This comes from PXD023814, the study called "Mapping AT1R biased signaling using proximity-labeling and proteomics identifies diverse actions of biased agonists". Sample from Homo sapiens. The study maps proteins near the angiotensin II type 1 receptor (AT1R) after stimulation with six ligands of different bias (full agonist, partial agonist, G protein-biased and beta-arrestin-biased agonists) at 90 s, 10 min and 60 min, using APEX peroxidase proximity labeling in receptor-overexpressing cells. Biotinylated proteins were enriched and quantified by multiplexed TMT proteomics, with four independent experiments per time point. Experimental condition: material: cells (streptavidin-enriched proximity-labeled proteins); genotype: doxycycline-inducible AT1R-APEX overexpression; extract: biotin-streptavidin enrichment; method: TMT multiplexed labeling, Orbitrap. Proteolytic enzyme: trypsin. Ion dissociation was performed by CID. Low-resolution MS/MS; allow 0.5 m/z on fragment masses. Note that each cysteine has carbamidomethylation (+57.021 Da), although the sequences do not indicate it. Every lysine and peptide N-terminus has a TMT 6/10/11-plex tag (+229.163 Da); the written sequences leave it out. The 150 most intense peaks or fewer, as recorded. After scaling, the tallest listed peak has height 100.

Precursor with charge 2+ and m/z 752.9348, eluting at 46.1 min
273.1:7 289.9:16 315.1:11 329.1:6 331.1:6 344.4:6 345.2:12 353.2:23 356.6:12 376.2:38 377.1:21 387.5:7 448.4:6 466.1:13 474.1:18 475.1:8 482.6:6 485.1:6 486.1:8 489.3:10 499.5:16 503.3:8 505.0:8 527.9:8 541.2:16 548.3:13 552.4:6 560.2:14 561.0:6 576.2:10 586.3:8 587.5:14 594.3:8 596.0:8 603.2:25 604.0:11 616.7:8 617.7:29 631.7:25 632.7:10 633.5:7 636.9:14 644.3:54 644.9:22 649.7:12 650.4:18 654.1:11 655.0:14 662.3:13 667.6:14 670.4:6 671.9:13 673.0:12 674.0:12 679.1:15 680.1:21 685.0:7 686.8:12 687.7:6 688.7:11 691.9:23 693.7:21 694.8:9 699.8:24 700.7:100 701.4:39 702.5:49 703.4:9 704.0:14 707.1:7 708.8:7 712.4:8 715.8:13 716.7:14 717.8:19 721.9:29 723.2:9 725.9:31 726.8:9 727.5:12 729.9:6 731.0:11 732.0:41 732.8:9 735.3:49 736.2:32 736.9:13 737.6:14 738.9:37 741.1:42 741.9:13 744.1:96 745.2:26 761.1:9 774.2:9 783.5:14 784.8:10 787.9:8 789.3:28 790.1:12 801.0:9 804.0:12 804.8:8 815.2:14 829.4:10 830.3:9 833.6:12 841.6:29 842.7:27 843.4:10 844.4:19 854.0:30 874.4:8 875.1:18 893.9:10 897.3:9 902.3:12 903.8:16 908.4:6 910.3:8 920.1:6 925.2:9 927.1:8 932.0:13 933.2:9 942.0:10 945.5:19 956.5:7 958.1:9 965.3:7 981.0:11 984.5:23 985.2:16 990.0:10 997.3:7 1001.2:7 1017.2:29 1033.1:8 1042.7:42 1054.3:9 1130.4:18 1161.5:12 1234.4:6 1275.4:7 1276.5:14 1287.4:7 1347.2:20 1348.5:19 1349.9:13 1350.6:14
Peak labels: {"376.2": "y1", "489.3": "y2", "560.2": "y3", "702.5": "y5", "789.3": "y6", "902.3": "y7", "345.2": "b1", "474.1": "b2", "603.2": "b3", "874.4": "b6", "945.5": "b7", "744.1": "parent-H2O^2+", "475.1": "b2 isotope", "604.0": "b3 isotope", "703.4": "y5 isotope"}
Suggested sequence: DEEISAAAIK (probable, 90%)
Modifications: only the fixed ones
Calculated monoisotopic mass: 1503.8550 Da
Protein's organism: Homo sapiens